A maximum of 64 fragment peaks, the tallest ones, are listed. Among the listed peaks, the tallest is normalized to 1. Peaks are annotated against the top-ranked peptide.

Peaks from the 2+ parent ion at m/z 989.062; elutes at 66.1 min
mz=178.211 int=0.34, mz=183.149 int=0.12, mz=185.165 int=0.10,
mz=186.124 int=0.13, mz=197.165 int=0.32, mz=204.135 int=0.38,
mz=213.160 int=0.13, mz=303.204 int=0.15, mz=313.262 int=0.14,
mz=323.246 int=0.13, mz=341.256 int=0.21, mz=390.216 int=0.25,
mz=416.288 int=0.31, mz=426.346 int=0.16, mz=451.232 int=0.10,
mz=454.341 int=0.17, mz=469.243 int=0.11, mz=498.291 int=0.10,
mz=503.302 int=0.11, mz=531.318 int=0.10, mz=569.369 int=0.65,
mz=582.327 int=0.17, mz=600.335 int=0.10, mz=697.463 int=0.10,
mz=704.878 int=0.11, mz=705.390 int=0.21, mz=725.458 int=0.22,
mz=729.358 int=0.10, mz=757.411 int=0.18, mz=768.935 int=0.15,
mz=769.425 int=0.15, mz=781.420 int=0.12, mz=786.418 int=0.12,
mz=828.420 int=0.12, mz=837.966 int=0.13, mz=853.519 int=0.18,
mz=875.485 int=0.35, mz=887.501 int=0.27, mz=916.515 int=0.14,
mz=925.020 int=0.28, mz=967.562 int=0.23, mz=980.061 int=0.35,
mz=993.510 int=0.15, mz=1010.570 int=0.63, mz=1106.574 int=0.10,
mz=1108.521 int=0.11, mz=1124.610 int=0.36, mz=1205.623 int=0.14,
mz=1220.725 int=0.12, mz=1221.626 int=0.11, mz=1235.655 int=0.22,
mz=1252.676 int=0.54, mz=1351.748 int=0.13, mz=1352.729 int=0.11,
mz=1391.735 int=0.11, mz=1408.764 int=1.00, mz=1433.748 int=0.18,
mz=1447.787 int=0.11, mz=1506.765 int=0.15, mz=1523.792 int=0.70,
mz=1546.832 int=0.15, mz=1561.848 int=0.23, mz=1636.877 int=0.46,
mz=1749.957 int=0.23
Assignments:
mz,ion
204.135,y(2)
303.204,y(3)
416.288,y(4)
531.318,y(5)
757.411,y(7)
1010.570,y(9)
1124.610,y(10)
1252.676,y(11)
1351.748,y(12)
1408.764,y(13)
704.878,y(13)²⁺
1523.792,y(14)
1636.877,y(15)
1749.957,y(16)
875.485,y(16)²⁺
925.020,y(17)²⁺
341.256,b(3)
454.341,b(4)
569.369,b(5)
725.458,b(7)
853.519,b(8)
967.562,b(9)
1220.725,b(11)
1561.848,b(14)
781.420,b(14)²⁺
837.966,b(15)²⁺
887.501,b(16)²⁺
186.124,y(2)-H2O
1235.655,y(11)-NH3
1391.735,y(13)-NH3
1506.765,y(14)-NH3
916.515,y(17)-NH3²⁺
323.246,b(3)-H2O
313.262,a(3)
426.346,a(4)
697.463,a(7)
980.061,precursor-H2O²⁺
185.165,internal VL-CO
213.160,internal VL
Candidate: KVLLDGVQNPRPEDLVGK [almost certain]
Mods: none | Formula: C87H149N25O27 | Monoisotopic mass: 1976.1055 Da | Backbone bonds with an ion: 14 of 17 | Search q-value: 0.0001 | Order not shown by the fragments: P10-R11, P12-E13, G17-K18

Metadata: The sample was prepared from Macaca mulatta. Sample details: material: depleted plasma; health: cortical injury of primary motor cortex; time: 14 days after injury (before second infusion). Peptides were produced with trypsin as the protease. Measured on Orbitrap Fusion Lumos (HCD).